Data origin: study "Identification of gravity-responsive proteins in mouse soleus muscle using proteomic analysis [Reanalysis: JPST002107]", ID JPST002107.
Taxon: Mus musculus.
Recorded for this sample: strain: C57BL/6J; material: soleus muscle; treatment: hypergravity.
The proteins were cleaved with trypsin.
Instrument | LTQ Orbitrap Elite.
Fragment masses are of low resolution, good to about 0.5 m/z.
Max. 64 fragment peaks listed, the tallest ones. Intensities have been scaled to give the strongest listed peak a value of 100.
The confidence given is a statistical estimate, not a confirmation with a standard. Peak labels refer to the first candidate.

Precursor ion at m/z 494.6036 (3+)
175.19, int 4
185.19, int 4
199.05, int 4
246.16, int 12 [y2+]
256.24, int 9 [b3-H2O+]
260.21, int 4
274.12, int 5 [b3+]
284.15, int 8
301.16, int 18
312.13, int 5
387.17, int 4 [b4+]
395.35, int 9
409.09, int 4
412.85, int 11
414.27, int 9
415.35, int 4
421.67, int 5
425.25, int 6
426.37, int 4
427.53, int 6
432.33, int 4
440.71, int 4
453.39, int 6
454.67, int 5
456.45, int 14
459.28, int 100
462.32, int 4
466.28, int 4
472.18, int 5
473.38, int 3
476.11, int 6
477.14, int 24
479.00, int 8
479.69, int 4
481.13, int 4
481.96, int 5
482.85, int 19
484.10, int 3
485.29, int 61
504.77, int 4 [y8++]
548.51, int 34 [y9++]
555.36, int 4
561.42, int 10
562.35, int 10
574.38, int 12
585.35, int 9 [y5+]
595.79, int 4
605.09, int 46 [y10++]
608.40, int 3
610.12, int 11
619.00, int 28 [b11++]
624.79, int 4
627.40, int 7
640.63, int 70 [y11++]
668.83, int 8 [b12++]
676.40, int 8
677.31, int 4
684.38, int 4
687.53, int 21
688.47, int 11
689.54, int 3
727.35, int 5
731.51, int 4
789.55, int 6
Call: DSALSTHK(+57.02)PIEVK - 0.30; DSALSTH(+57.02)KPIEVK - 0.25; DSALSTHKPIE(+57.02)VK - 0.20
Precursor neutral mass: 1480.789 Da